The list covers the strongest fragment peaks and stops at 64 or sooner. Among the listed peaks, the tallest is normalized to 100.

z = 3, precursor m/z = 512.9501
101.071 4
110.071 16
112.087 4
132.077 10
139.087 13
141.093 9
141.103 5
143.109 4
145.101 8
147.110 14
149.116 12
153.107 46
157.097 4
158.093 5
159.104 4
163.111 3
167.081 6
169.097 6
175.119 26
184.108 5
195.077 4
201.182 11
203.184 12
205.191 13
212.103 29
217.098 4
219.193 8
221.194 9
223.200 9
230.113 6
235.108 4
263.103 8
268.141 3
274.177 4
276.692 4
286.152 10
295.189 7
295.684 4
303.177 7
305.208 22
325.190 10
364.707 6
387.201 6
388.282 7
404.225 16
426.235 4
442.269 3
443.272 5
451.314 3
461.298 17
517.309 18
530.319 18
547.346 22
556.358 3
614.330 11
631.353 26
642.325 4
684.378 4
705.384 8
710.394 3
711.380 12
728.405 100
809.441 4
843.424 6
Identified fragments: y6 (728.405), PN internal (212.103), y1 (175.119), y5 (631.353), b2 (547.346), b2-NH3 (530.319), y4 (517.309), y3 (404.225), y6-NH3 (711.380), y5-NH3 (614.330), y2-NH3 (286.152), PNL internal (325.190), FD internal (263.103), y2 (303.177), TQ internal (230.113), y7 (843.424), y6²⁺ (364.707), y3-NH3 (387.201), PN-CO internal (184.108), y1-NH3 (158.093), FD-CO internal (235.108), Q immonium (101.071), b2²⁺ (274.177), PNLT internal (426.235), R-NH3 immonium (112.087), b4 (809.441), y6-H2O (710.394)
Putative peptide: NK[iTRAQ8plex]FDPNLTQR
Match probability: 0.99
Not ruled out: nothing close
Molecular formula: C60[13C]7H109N20[15N]O20
Precursor mass error: -5.1 ppm
Intensity explained: 53%
Bond coverage: 8 of 9
Precursor neutral mass: 1535.828 Da

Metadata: The sample was prepared from Capra hircus. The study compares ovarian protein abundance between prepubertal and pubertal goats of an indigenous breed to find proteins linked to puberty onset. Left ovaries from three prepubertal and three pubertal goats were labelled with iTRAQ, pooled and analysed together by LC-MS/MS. Sample conditions: strain: Anhui white goat; material: ovary; itraq mix: prepubertal and pubertal ovaries. Digestion was done with trypsin. Instrument: Q Exactive HF.